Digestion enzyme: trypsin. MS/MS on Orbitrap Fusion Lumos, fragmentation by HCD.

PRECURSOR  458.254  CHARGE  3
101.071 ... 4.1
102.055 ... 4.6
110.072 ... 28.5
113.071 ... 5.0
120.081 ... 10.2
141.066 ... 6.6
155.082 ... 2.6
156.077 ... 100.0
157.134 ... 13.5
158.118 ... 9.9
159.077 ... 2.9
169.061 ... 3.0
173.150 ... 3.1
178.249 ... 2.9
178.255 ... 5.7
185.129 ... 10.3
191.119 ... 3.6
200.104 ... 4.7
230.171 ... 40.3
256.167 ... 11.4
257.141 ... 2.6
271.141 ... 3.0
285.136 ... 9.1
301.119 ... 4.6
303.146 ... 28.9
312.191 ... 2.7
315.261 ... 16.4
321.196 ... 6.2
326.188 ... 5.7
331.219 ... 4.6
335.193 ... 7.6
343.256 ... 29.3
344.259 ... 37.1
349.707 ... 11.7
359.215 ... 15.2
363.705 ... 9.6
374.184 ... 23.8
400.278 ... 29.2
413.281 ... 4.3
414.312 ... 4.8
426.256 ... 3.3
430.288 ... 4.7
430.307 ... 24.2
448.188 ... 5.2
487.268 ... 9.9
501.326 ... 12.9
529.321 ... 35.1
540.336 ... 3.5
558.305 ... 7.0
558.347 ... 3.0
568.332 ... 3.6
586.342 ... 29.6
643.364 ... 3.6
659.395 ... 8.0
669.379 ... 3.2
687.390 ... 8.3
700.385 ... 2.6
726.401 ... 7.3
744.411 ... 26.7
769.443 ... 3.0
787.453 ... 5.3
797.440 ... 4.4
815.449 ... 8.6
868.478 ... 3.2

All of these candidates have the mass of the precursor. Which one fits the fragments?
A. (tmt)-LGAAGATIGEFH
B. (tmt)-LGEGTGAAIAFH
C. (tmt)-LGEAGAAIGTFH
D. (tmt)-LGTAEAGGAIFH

Answer B: (tmt)-LGEGTGAAIAFH.

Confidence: 99%
Fragment matches: y(1)+ +H = 156.077 | y(2)+ +F = 303.146 | y(3)+ +A = 374.184 | y(4)+ +I = 487.268 | y(5)+ +A = 558.305 | b(1)+ +(tmt)-L = 343.256 | b(2)+ +G = 400.278 | b(3)+ +E = 529.321 | b(4)+ +G = 586.342 | b(5)+ +T = 687.390 | b(6)+ +G = 744.411 | b(7)+ +A = 815.449 | y(2)-H2O+ = 285.136 | b(4)-H2O+ = 568.332 | b(5)-H2O+ = 669.379 | b(6)-H2O+ = 726.401 | b(7)-H2O+ = 797.440 | b(8)-H2O+ = 868.478 | a(1)+ = 315.261 | a(3)+ = 501.326 | a(4)+ = 558.347 | a(5)+ = 659.395 | a(7)+ = 787.453 | internal-GT-H2O = 141.066 | internal-AI-CO = 157.134 | internal-GT = 159.077 | internal-AI = 185.129 | internal-GAA = 200.104 | internal-AAI = 256.167 | imm(E) = 102.055 | imm(H) = 110.072 | imm(F) = 120.081 | cleaved tag = 230.171